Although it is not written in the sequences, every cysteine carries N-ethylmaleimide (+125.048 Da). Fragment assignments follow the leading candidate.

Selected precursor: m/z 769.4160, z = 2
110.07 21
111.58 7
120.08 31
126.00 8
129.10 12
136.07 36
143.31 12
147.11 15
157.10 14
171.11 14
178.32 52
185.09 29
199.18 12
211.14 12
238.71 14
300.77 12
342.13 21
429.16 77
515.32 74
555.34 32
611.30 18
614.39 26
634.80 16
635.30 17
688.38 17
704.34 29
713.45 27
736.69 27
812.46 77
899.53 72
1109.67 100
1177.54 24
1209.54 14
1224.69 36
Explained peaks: 129.10 = y1-H2O | 147.11 = y1 | 157.10 = a2 | 185.09 = b2 | 211.14 = int PI | 342.13 = int PED | 429.16 = b4 | 515.32 = y5 | 555.34 = y10(2+) | 614.39 = y6 | 713.45 = y7 | 899.53 = y8 | 1109.67 = y10 | 1224.69 = y11
Match: SPEDPIWVVPISAK
Assignment confidence: 99%
Modifications: none; Monoisotopic mass: 1536.8188 Da; Intensity explained: 54%; Bonds covered: 8 of 13; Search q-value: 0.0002; Order taken from the database: S1-P2, P5-I6, P10-A13

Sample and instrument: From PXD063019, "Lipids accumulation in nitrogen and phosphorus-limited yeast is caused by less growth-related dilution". The study's record names Yarrowia lipolytica and Rhodotorula toruloides. Sample details: strain: IFO0880; material: cells; method: label-free data-dependent acquisition, Orbitrap Fusion Lumos. Proteolysis was carried out with trypsin. Fragmentation = HCD.